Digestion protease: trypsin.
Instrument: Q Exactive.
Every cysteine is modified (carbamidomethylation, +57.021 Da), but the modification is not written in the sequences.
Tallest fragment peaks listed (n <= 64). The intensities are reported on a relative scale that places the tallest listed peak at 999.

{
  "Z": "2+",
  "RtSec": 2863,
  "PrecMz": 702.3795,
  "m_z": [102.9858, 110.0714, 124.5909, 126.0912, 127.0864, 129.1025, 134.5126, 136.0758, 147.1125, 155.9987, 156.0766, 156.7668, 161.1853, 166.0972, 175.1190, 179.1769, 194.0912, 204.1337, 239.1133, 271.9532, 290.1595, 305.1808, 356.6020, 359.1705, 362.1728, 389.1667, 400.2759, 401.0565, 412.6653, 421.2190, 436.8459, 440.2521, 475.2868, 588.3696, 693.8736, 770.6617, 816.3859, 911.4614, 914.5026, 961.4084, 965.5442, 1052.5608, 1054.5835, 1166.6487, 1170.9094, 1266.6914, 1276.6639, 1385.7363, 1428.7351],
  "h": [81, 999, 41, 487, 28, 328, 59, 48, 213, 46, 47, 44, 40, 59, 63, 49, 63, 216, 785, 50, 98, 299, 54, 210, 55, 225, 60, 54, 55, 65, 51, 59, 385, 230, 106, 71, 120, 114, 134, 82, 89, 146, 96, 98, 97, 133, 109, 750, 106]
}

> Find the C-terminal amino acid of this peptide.
K, lysine.

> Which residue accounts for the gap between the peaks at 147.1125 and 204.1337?
The spacing comes out at 57.0212. That corresponds to glycine (G), residue mass 57.0215.

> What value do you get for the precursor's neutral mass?
1402.744 Da, from (m/z − 1.00728) × 2.

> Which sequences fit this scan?
HTLSYVDIK(+42.01)TGK
Estimated probability: 99%

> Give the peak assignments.
- imm H, 110.0714
- imm K(ac)-NH3, 126.0912
- y1-H2O, 129.1025
- imm Y, 136.0758
- y1, 147.1125
- y2, 204.1337
- b2, 239.1133
- y3, 305.1808
- b4-H2O, 421.2190
- y4, 475.2868
- y5, 588.3696
- b7, 816.3859
- b8-H2O, 911.4614
- y9, 1052.5608
- y11, 1266.6914

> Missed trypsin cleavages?
Missed cleavages: none.

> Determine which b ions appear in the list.
b2 and b7.

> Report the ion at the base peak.
Assignment for m/z 110.0714: imm H, i.e. the immonium ion of histidine.

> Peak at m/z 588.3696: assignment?
Ion: y5. m/z: 588.3696. Corresponds to the last 5 residues (IKTGK), charge 1+.